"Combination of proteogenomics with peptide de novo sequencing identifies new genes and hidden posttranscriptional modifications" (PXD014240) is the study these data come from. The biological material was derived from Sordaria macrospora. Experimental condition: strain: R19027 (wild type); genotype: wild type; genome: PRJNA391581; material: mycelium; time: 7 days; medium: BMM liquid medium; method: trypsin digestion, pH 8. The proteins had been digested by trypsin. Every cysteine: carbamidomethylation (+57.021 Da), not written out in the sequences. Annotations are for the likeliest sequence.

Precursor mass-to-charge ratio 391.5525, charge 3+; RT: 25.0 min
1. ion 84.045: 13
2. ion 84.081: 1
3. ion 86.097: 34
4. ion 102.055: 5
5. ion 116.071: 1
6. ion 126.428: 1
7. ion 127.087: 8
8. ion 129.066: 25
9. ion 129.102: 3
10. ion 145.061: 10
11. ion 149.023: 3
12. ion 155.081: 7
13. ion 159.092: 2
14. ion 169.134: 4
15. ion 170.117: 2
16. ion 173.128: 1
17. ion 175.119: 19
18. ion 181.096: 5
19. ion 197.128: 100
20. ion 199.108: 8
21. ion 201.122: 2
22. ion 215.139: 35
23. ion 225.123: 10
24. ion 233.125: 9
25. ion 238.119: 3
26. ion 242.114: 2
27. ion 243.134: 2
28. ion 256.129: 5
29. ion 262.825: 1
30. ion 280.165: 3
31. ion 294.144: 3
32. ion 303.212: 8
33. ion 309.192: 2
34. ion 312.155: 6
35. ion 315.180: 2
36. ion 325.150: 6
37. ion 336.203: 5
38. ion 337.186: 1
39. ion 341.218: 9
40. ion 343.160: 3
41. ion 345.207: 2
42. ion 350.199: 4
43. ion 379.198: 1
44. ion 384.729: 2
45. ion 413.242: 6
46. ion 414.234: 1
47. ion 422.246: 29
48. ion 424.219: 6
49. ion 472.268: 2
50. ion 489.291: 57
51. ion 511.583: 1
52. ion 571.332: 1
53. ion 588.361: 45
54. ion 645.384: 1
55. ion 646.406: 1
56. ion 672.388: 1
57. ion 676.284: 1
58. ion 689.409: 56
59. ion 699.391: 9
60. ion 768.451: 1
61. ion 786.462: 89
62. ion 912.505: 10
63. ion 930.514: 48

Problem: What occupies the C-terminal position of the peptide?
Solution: Arginine (R)

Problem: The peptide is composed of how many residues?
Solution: The peptide has 10 residues.

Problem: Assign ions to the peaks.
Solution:
ion	m/z
y_1 +R	175.119
y_2 +K	303.212
y_3 +W	489.291
y_4 +V	588.361
y_5 +T	689.409
y_5++	345.207
y_6 +P	786.462
y_7++ +G	422.246
y_8 +S	930.514
b_2 +EI	243.134
y_3-NH3	472.268
y_4-NH3	571.332
y_5-NH3	672.388
y_5-H2O++	336.203
y_6-H2O	768.451
y_6-H2O++	384.729
y_7-H2O++	413.242
y_8-H2O	912.505
b_2-H2O	225.123
b_3-H2O	312.155
a_1	102.055
a_2	215.139
int(GP-CO)	127.087
int(SG)	145.061
int(GP)	155.081
int(IS-CO)	173.128
int(PT-H2O)	181.096
int(PT)	199.108
int(IS)	201.122
int(GPT-H2O)	238.119
int(SGP)	242.114
int(GPT)	256.129
int(WK)	315.180
int(SGPT)	343.160
E-H2O immonium	84.045
K-NH3 immonium	84.081
L/I immonium	86.097
W immonium	159.092

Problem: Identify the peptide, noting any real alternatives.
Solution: EISGPTVWKR
Assignment confidence: 0.99

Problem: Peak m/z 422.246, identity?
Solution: The peak at m/z 422.246 comes from y_7++, that is, the last 7 residues (GPTVWKR), charge 2+.

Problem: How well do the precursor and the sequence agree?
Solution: Calc. m/z 391.5523, error +0.6 ppm.